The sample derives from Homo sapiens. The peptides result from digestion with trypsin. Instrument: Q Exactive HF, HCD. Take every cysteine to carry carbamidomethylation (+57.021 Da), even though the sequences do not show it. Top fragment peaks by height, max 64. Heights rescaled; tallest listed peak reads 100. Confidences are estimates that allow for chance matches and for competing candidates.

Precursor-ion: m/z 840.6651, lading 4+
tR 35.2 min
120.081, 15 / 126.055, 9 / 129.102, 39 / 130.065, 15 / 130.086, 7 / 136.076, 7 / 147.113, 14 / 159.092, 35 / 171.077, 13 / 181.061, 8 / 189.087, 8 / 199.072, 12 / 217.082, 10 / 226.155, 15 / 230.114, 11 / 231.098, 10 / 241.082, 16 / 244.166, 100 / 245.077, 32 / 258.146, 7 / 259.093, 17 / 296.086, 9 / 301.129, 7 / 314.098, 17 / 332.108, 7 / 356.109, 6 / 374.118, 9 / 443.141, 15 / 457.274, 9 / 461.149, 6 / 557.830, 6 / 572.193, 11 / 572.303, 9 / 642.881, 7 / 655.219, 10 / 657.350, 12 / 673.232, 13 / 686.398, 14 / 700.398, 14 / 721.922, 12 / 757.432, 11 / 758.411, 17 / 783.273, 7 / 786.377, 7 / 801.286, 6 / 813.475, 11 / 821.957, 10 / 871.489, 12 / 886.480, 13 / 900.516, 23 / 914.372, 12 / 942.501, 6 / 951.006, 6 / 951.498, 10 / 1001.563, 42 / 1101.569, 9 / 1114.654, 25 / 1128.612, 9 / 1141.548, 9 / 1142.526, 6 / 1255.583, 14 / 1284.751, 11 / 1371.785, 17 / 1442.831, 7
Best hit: ESDEETQIKVNWEEEAASGLLTSLKDNVPK (firm)
PTMs: none
Elemental formula: C144H231N37O55
Precursor mass error: -3.1 ppm
Source protein: Apolipoprotein B-100 (APOB, P04114)
Residues: 4047-4076
Precursor neutral mass: 3358.631 Da
Order taken from the database: E1-S2, E5-W12, G19-L20, N27-V28
Ions assigned:
120.081, 15 ? / 126.055, 9 ? / 129.102, 39 y1-18 / 130.065, 15 ? / 130.086, 7 y1-17 / 136.076, 7 ? / 147.113, 14 y1 / 159.092, 35 W immonium / 171.077, 13 ? / 181.061, 8 ? / 189.087, 8 a2 / 199.072, 12 b2-18 / 217.082, 10 b2 / 226.155, 15 y2-18 / 230.114, 11 int TQ / 231.098, 10 int ET / 241.082, 16 int EE-18 / 244.166, 100 y2 / 245.077, 32 int DE / 258.146, 7 int SGL / 259.093, 17 int EE / 296.086, 9 ? / 301.129, 7 int NW / 314.098, 17 b3-18 / 332.108, 7 b3 / 356.109, 6 int DEE-18 / 374.118, 9 int DEE / 443.141, 15 b4-18 / 457.274, 9 y4 / 461.149, 6 b4 / 557.830, 6 y10^2+ / 572.193, 11 b5-18 / 572.303, 9 y5 / 642.881, 7 y12^2+ / 655.219, 10 ? / 657.350, 12 ? / 673.232, 13 b6-18 / 686.398, 14 y13^2+ / 700.398, 14 y6 / 721.922, 12 y14^2+ / 757.432, 11 y15^2+ / 758.411, 17 ? / 783.273, 7 ? / 786.377, 7 ? / 801.286, 6 b7-18 / 813.475, 11 y7 / 821.957, 10 y16^2+ / 871.489, 12 ? / 886.480, 13 y17^2+ / 900.516, 23 y8 / 914.372, 12 b8-18 / 942.501, 6 y18-17^2+ / 951.006, 6 y18^2+ / 951.498, 10 ? / 1001.563, 42 y9 / 1101.569, 9 ? / 1114.654, 25 y10 / 1128.612, 9 ? / 1141.548, 9 b10-18 / 1142.526, 6 b10-17 / 1255.583, 14 b11-18 / 1284.751, 11 y12 / 1371.785, 17 y13 / 1442.831, 7 y14